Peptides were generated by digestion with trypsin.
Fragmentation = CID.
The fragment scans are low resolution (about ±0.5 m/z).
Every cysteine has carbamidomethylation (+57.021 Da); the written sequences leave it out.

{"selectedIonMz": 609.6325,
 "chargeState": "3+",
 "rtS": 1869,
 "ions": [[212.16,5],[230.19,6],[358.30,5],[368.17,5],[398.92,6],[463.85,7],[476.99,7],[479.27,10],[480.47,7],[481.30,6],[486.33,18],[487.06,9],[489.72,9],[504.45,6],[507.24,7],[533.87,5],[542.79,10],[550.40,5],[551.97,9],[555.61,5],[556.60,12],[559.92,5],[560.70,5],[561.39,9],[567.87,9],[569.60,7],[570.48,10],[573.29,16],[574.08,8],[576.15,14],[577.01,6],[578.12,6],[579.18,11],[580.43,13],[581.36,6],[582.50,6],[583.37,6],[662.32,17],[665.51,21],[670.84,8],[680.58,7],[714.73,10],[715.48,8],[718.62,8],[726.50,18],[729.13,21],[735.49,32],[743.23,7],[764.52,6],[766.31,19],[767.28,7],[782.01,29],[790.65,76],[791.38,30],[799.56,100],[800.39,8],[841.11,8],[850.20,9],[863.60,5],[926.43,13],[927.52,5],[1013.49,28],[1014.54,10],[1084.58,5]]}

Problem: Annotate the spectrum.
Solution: b2-H2O+ at 212.16, b2+ at 230.19, b3+ at 358.30, y7++ at 463.85, y4+ at 479.27, y8++ at 507.24, y9++ at 542.79, y14+++ at 576.15, y11-NH3++ or y11-H2O++ at 662.32, y11++ at 670.84, y12-H2O++ at 726.50, y12++ at 735.49, b6+ at 743.23, y6+ at 766.31, y6+ iso1 at 767.28, y13++ at 799.56, b14++ at 841.11, y14++ at 863.60, y7+ at 926.43, y7+ iso1 at 927.52, y8+ at 1013.49, y8+ iso1 at 1014.54, y9+ at 1084.58

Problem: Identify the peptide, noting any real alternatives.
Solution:
- TKQEQQASCTWFGKK - almost certain, 99%

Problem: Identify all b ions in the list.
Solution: b2, b3, b6 and b14.